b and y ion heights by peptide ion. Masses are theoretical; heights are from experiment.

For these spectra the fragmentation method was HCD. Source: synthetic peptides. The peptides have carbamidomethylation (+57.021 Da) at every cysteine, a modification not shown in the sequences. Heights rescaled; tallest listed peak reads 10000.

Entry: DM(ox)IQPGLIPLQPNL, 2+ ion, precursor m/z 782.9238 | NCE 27
343.198 10000 "y3",
681.393 7148 "y6",
884.455 5566 "b8",
263.070 2749 "b2",
1061.635 2446 "y10",
504.212 2180 "b4",
771.371 1921 "b7",
376.154 1736 "b3",
1222.650 1449 "b11",
794.477 1416 "y7",
471.256 685 "y4",
246.145 642 "y2",
1094.591 336 "b10",
132.102 253 "y1",
1319.703 144 "b12",
658.286 104 "b6",
981.507 98 "b9",
1189.694 97 "y11",
907.561 85 "y8"

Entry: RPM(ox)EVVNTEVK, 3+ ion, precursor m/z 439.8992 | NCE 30
530.239 10000 "b4",
629.308 7476 "b5",
590.314 6895 "y5",
254.161 5469 "b2",
689.383 4600 "y6",
147.113 2637 "y1",
246.181 2301 "y2",
401.197 2159 "b3",
476.271 2087 "y4",
201.102 1125 "b3 2+",
728.376 1105 "b6",
265.623 758 "b4 2+",
375.224 349 "y3",
315.157 318 "b5 2+"

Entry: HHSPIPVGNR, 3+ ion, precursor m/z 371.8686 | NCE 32
542.305 10000 "y5",
445.252 3574 "y4",
275.125 3538 "b2",
346.183 3298 "y3",
362.157 3286 "b3",
271.656 2356 "y5 2+",
175.119 1025 "y1",
572.294 961 "b5",
459.210 561 "b4",
230.109 391 "b4 2+",
181.582 389 "b3 2+",
335.177 118 "b6 2+",
138.066 88 "b2 2+",
289.162 76 "y2",
286.651 73 "b5 2+"

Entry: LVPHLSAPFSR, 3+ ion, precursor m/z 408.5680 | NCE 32
777.425 10000 "y7",
664.341 9199 "y6",
506.272 7290 "y4",
457.746 6245 "y8 2+",
409.219 2795 "y3",
213.160 1908 "b2",
253.640 1812 "y4 2+",
577.309 1594 "y5",
175.119 1065 "y1",
914.484 898 "y8",
262.151 809 "y2",
447.271 189 "b4",
555.806 106 "y10 2+",
718.425 100 "b7",
560.355 50 "b5",
280.681 36 "b5 2+",
324.197 32 "b6 2+",
289.158 27 "y5 2+",
389.216 24 "y7 2+"

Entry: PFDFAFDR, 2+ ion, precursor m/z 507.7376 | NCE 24
770.347 10000 "y6",
917.415 5415 "y7",
245.128 3779 "b2",
655.320 3054 "y5",
360.155 2917 "b3",
175.119 1079 "y1",
437.214 1052 "y3",
507.224 513 "b4",
578.261 418 "b5",
840.356 398 "b7",
290.146 248 "y2",
459.211 201 "y7 2+",
725.329 125 "b6"

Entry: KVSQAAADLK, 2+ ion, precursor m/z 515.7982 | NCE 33
260.197 10000 "y2",
771.400 9792 "b8",
803.426 8403 "y8",
147.113 5236 "y1",
902.494 3883 "y9",
588.335 2496 "y6",
884.484 1419 "b9",
517.298 1202 "y5",
716.394 1026 "y7",
228.171 1020 "b2",
446.261 1009 "y4",
375.224 953 "y3",
656.373 799 "b7",
514.298 618 "b5",
585.336 568 "b6",
315.203 361 "b3",
386.203 251 "b8 2+",
443.261 228 "b4"

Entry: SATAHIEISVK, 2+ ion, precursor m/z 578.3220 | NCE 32
413.245 10000 "y7 2+",
825.483 9126 "y7",
147.113 8882 "y1",
499.287 8110 "y9 2+",
688.424 7773 "y6",
710.347 5254 "b7",
575.340 5034 "y5",
468.220 4846 "b5",
448.764 4424 "y8 2+",
581.304 4399 "b6",
159.076 4397 "b2",
896.520 4097 "y8",
260.124 3779 "b3",
333.213 3655 "y3",
823.431 3530 "b8",
910.463 3276 "b9",
997.568 3237 "y9",
246.181 3008 "y2",
446.297 2937 "y4",
534.806 2448 "y10 2+",
331.161 577 "b4",
455.735 526 "b9 2+",
1009.531 433 "b10",
412.219 323 "b8 2+",
355.677 177 "b7 2+",
1068.605 142 "y10"

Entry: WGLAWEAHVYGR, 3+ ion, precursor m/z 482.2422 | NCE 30
544.767 10000 "y9 2+",
831.411 8755 "y7",
494.272 8467 "y4",
702.368 8379 "y6",
629.820 8169 "y11 2+",
509.249 7666 "y8 2+",
395.204 7456 "y3",
631.331 7188 "y5",
244.108 4336 "b2",
416.209 3579 "y7 2+",
351.688 3508 "y6 2+",
316.169 3430 "y5 2+",
1017.490 3386 "y8",
601.309 3276 "y10 2+",
1088.527 1967 "y9",
232.140 1904 "y2",
428.229 1066 "b4",
357.192 852 "b3",
175.119 818 "y1",
614.309 313 "b5",
635.804 243 "b11 2+",
814.388 221 "b7"

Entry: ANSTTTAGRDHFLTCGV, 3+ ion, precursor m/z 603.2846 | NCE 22
811.883 10000 "y15 2+",
845.884 3469 "b16 2+",
186.087 2839 "b2",
768.367 2607 "y14 2+",
717.843 2505 "y13 2+",
817.373 2170 "b15 2+",
175.108 1801 "y2",
868.905 1144 "y16 2+",
118.086 1022 "y1",
335.138 860 "y3",
737.358 841 "b14 2+",
630.292 731 "b12 2+",
667.320 693 "y12 2+",
273.119 688 "b3",
436.186 600 "y4",
686.834 597 "b13 2+",
860.422 540 "b9",
616.796 148 "y11 2+",
549.270 126 "y5"

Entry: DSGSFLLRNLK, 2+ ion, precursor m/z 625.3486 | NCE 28
567.835 10000 "y10 2+",
643.425 4548 "y5",
524.319 4512 "y9 2+",
147.113 4426 "y1",
756.509 4275 "y6",
903.577 3562 "y7",
1103.584 3420 "b10",
530.341 2798 "y4",
347.120 2119 "b4",
203.066 1641 "b2",
1047.631 1553 "y9",
452.292 1439 "y7 2+",
876.457 1338 "b8",
260.197 1195 "y2",
374.240 1093 "y3",
494.188 854 "b5",
260.088 706 "b3",
552.296 637 "b10 2+",
495.754 449 "b9 2+",
438.732 215 "b8 2+",
720.356 164 "b7",
378.758 124 "y6 2+"

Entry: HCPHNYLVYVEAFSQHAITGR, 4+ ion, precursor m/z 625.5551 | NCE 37
323.629 10000 "b5 2+",
405.161 7695 "b6 2+",
869.459 3560 "y8",
517.309 3311 "y5",
654.368 3235 "y6",
461.703 2671 "b7 2+",
266.608 2490 "b4 2+",
1016.527 2355 "y9",
1216.607 1991 "y11",
1087.564 1858 "y10",
333.188 1715 "y3",
298.097 1600 "b2",
446.272 1443 "y4",
532.208 1343 "b4",
544.286 1276 "y10 2+",
646.251 1188 "b5",
511.237 1172 "b8 2+",
658.341 1130 "y12 2+",
782.427 1008 "y7",
175.119 920 "y1",
327.688 908 "y6 2+",
608.807 889 "y11 2+",
922.399 820 "b7",
809.315 814 "b6",
1021.467 723 "b8",
592.769 662 "b9 2+",
1315.675 606 "y12",
739.873 557 "y13 2+",
232.140 536 "y2",
642.303 478 "b10 2+",
435.233 254 "y8 2+",
923.422 226 "b15 2+",
508.767 213 "y9 2+",
789.407 203 "y14 2+",
706.824 188 "b11 2+"

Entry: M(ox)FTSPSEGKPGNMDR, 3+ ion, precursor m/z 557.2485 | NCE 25
688.317 10000 "y13 2+",
594.277 7832 "y11 2+",
689.304 5801 "y6",
637.793 5166 "y12 2+",
295.111 3528 "b2",
761.851 2422 "y14 2+",
345.155 1377 "y6 2+",
175.119 1017 "y1",
396.159 905 "b3",
437.714 780 "y8 2+",
545.751 725 "y10 2+",
580.244 588 "b5",
483.191 467 "b4",
268.118 459 "y4 2+",
874.420 274 "y8",
592.251 224 "y5",
853.340 208 "b8",
667.276 184 "b6",
502.235 181 "y9 2+"

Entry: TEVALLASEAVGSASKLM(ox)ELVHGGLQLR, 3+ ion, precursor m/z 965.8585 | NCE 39
231.098 10000 "b2",
330.166 6328 "b3",
780.448 4749 "y7",
401.203 4539 "b4",
643.389 4241 "y6",
879.516 1985 "y8",
175.119 1802 "y1",
514.287 1471 "b5",
992.600 1309 "y9",
1121.643 1141 "y10",
586.367 850 "y5",
288.203 599 "y2",
627.371 483 "b6",
1381.762 361 "y12",
390.727 342 "y7 2+",
1268.678 337 "y11",
991.546 280 "y19 2+",
906.493 280 "y17 2+",
529.346 253 "y4",
698.408 202 "b7",
691.385 198 "y12 2+",
755.432 177 "y13 2+",
1099.583 140 "y21 2+",
798.948 140 "y14 2+",
956.028 130 "y18 2+"

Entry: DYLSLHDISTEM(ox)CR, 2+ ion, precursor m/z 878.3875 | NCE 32
279.098 10000 "b2",
582.742 8086 "y9 2+",
1027.418 8003 "y8",
1164.477 7720 "y9",
799.307 5210 "y6",
479.214 4590 "b4",
912.391 4556 "y7",
392.182 4307 "b3",
844.384 3994 "b7",
682.800 3503 "y11 2+",
729.357 2432 "b6",
1364.593 2416 "y11",
739.342 2327 "y12 2+",
957.468 1940 "b8",
820.874 1903 "y13 2+",
1277.561 1572 "y10",
639.284 1479 "y10 2+",
175.119 1398 "y1",
482.185 1112 "y3",
712.275 1093 "y5",
335.150 576 "y2",
611.228 553 "y4",
592.298 491 "b5"